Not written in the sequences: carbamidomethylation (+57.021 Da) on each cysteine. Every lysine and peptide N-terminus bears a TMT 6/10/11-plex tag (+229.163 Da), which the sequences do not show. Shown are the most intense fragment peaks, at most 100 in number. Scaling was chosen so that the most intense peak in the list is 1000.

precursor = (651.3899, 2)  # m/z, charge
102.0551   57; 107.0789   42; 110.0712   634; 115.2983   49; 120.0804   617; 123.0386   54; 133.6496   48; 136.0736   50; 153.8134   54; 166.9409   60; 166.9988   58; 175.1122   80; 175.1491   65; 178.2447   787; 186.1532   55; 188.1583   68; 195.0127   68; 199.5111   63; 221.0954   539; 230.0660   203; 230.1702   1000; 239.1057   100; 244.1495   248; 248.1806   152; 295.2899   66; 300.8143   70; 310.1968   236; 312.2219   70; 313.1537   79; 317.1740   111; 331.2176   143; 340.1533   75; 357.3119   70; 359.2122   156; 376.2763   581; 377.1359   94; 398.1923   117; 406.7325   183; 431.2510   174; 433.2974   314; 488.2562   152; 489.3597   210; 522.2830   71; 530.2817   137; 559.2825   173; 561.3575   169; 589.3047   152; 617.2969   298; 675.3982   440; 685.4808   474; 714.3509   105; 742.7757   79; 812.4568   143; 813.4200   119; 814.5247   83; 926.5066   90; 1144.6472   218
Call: EEEPVIK
Confidence in the match: almost certain
PTMs: only the fixed ones
Molecular formula: C53[13C]8H102N10[15N]2O18
Calculated monoisotopic mass: 1300.7644 Da
Precursor error: +0.6 ppm
Explained intensity: 33%
Bonds covered: 6 of 6
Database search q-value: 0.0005
Species: Homo sapiens
Measured neutral mass: 1300.765 Da
Identified fragments: 102.0551: imm. E | 230.1702: intact tag | 331.2176: a1 | 359.2122: b1 | 376.2763: y1 | 488.2562: b2 | 489.3597: y2 | 589.3047: a3 | 617.2969: b3 | 685.4808: y4 | 714.3509: b4 | 813.4200: b5 | 814.5247: y5 | 926.5066: b6

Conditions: Sample origin: Homo sapiens. The sample: material: secretome (cell culture supernatant). Protein cleavage by trypsin. Tandem mass spectra were obtained on Q Exactive.